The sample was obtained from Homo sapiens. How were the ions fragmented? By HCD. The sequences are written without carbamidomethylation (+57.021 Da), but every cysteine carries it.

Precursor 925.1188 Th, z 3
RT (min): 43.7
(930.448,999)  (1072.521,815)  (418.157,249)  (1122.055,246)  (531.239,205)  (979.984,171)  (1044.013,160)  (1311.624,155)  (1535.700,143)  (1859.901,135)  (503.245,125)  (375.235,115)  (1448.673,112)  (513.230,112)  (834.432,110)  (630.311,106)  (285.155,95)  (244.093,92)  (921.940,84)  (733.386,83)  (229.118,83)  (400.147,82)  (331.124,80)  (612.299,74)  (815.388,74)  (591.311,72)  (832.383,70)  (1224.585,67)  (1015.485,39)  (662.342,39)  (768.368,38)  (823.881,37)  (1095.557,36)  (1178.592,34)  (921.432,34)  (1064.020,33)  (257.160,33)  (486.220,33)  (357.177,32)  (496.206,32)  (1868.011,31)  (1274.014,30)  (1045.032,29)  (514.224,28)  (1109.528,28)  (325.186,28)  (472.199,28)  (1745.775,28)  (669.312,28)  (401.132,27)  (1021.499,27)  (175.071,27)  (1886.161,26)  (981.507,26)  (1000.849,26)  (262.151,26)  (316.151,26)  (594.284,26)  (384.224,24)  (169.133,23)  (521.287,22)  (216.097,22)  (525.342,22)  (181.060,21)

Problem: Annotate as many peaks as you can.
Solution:
262.151 y2
375.235 y3
591.311 y5
662.342 y6
733.386 y7
834.432 y8
981.507 y9
1095.557 y10
1224.585 y11
1311.624 y12
1448.673 y13
1535.700 y14
768.368 y14++
832.383 y15++
1859.901 y17
930.448 y17++
979.984 y18++
1015.485 y19++
1044.013 y20++
1072.521 y21++
1122.055 y22++
1178.592 y23++
175.071 b2
418.157 b4
531.239 b5
630.311 b6
815.388 b9
823.881 y15-NH3++
921.432 y17-H2O++
921.940 y17-NH3++
1064.020 y21-NH3++
400.147 b4-H2O
401.132 b4-NH3
513.230 b5-H2O
514.224 b5-NH3
612.299 b6-H2O
669.312 b7-H2O
503.245 a5
216.097 internal-SQ
229.118 internal-DL
244.093 internal-QD
285.155 internal-VGGA
316.151 internal-DLS
325.186 internal-PVQ
331.124 internal-SQD
357.177 internal-QDL

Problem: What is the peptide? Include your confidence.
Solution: SSQDLVGGAVPVQSHSENFTAATDLSR
P(correct): 0.99
Close rivals: none

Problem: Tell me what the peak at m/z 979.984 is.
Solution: That's y18++ at m/z 979.984, in other words the last 18 residues (VPVQSHSENFTAATDLSR), charge 2+.

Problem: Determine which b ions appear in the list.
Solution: b2, b4, b5, b6 and b9.

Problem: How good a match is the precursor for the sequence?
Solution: Calculated m/z: 925.1178; error: +1.1 ppm.